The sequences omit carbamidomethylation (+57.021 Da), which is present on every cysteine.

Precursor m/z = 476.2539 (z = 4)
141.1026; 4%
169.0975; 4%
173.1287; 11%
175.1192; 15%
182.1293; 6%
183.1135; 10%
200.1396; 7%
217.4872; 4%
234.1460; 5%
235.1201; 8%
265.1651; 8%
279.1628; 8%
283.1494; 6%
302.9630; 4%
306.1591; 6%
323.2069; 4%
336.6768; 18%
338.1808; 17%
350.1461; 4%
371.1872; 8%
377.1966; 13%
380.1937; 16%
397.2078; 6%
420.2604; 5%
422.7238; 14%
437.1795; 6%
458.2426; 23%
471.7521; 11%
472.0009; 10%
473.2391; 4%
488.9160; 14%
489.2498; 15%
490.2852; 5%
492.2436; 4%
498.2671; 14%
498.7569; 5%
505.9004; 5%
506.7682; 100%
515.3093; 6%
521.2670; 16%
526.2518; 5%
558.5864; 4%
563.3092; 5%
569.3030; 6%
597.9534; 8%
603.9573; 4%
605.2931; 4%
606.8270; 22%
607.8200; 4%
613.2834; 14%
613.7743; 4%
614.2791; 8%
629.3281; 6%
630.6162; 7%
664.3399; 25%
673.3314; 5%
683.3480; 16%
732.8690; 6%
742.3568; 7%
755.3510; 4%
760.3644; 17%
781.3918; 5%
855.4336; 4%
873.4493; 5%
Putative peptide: QVLPHDSLPANSQPSRR - confident
Error: -0.1 ppm; Explained intensity: 65%; Bond coverage: 10 of 16; Protein match: Histone acetyltransferase KAT6A (KAT6A, Q92794); Observed mass: 1900.986 Da
Annotated peaks:
| m/z | ion |
|---|---|
| 175.12 | y1 |
| 515.31 | y4 |
| 422.72 | y7++ |
| 458.24 | y8++ |
| 506.77 | y9++ |
| 338.18 | y9+++ |
| 563.31 | y10++ |
| 606.83 | y11++ |
| 664.34 | y12++ |
| 732.87 | y13++ |
| 488.92 | y13+++ |
| 781.39 | y14++ |
| 521.27 | y14+++ |
| 323.21 | b3-H2O |
| 420.26 | b4-H2O |
| 279.16 | b5-H2O++ |
| 673.33 | b6-NH3 |
| 336.68 | b6-H2O++ |
| 760.36 | b7-NH3 |
| 380.19 | b7-H2O++ |
| 873.45 | b8-NH3 |
| 855.43 | b16-H2O++ |
| 200.14 | a2 |
| 471.75 | parent-H2O++++ |
| 472.00 | parent-NH3++++ |
| 141.10 | internal PA-CO |
| 169.10 | internal PA |
| 235.12 | internal PH |
| 350.15 | internal PHD |
| 437.18 | internal PHDS |
| 489.25 | y13+++ M+1 |

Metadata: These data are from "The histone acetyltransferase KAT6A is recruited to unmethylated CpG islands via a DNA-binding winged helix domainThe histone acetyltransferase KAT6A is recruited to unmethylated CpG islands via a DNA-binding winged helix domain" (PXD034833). Biological source: Homo sapiens. Affinity purification–mass spectrometry to identify interaction partners of the histone acetyltransferase KAT6A. FLAG-HA-tagged wild-type KAT6A, a winged helix WH1 KQ-AA DNA-binding mutant and a FLAG-HA-GFP control were stably expressed in HEK293 cells and immunoprecipitated, in biological triplicates. Recorded for this sample: strain: HEK293; material: cells; extract: FLAG immunoprecipitation. Enzyme: trypsin. Instrument used: Q Exactive HF. Fragmentation used: HCD.